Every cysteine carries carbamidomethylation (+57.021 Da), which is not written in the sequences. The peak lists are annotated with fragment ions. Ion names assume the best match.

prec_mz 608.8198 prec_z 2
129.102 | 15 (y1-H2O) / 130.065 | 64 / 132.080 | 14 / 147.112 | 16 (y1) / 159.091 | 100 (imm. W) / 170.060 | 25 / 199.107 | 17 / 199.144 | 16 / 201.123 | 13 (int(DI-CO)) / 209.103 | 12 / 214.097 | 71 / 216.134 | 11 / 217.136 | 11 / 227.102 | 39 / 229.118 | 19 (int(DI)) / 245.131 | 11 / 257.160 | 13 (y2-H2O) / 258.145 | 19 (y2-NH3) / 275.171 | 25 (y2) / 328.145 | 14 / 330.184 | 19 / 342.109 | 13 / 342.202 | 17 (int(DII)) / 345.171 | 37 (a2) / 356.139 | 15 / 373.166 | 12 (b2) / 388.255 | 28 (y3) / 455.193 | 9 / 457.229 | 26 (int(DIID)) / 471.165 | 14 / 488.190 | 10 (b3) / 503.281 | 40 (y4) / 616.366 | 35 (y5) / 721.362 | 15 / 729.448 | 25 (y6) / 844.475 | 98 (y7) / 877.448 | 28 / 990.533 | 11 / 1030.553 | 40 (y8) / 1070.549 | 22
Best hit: WWDIIDIQK [0.99]
Modifications: none
Formula: C59H85N13O15
Monoisotopic mass: 1215.6288 Da
Explained intensity: 57%
Bond coverage: 8 of 8
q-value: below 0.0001
Organism: Homo sapiens
Stretches of unproven order: none

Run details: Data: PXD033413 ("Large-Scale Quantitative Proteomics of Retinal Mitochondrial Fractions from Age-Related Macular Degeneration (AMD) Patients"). Sample from Homo sapiens. The peptides come from proteins digested with trypsin. MS instrument: Orbitrap Fusion Lumos.